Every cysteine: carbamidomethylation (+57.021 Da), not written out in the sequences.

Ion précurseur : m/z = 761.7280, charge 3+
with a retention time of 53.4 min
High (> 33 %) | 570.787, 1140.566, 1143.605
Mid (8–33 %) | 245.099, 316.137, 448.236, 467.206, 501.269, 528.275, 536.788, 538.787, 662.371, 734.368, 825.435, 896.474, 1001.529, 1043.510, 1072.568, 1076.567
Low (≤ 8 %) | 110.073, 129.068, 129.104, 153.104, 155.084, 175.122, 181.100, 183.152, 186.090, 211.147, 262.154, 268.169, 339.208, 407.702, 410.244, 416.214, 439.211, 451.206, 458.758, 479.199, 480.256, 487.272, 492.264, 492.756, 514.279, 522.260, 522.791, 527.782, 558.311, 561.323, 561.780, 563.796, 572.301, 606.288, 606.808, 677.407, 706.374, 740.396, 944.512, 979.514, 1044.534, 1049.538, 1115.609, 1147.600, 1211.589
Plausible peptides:
* ANSGHPGLPLGAAPM(+15.99)AYTLWSR (0.99)
Modifications: oxidation on M15
Chemical formula: C102H155N29O29S
Protein match: Transketolase (tkt, A0A1D2K664)
Stretches of unproven order: A1-N2, S3-H5, P6-L8
Ions assigned:
y(9)++	570.787
y(9)	1140.566
b(13)	1143.605
y(9)-CH4SO	1076.567
y(7)	896.474
b(8)	734.368
int PM(+15.99)	245.099
b(12)	1072.568
y(6)	825.435
y(9)-CH4SO++	538.787
y(5)	662.371
b(12)++	536.788
b(11)++	501.269
b(12)-NH3++	528.275
b(5)	467.206
b(11)	1001.529
int APM(+15.99)	316.137
y(8)	1043.510
y(3)	448.236
a(13)	1115.609
b(11)-NH3++	492.756
b(13)++	572.301
y(2)	262.154
y(4)	561.323
int PGL	268.169
y(8)-CH4SO	979.514
b(10)	944.512
b(9)++	416.214
int LP-CO	183.152
a(8)	706.374
y(1)	175.122
int PLGAA	410.244
int PLGA	339.208
int LP	211.147
b(13)-NH3++	563.796
a(5)	439.211
b(11)-H2O++	492.264
b(2)	186.090
y(9)-H2O++	561.780
int PM(+15.99)AY	479.199
y(8)++	522.260
p-CH4SO+++	740.396
int PG	155.084
b(12)-H2O++	527.782
y(10)-CH4SO	1147.600
y(20)++	1049.538
immonium H	110.073
int GA	129.068
b(9)-NH3++	407.702

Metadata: Sample conditions: material: bacterial cells; medium: meat simulation medium; time: exponential growth phase. The sample was digested using trypsin. Acquisition: HCD on Q Exactive HF-X.